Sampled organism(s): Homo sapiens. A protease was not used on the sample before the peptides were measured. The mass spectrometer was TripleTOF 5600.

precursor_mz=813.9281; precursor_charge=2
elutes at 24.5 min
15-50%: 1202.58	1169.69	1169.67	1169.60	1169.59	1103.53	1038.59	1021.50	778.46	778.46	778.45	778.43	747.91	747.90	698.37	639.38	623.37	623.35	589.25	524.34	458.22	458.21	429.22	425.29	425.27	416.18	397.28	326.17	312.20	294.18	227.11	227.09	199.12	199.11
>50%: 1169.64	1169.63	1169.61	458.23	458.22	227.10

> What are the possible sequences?
TPILVDGKDVMPEVN
Confidence: almost certain

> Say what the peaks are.
199.11 is b2; 294.18 is b3-18; 326.17 is PEV internal; 397.28 is a4; 416.18 is DGKD internal; 425.27 is b4; 458.22 is y4; 524.34 is b5; 639.38 is b6; 698.37 is b13(2+); 747.90 is b14(2+); 1038.59 is b10; 1169.63 is b11; 1202.58 is y11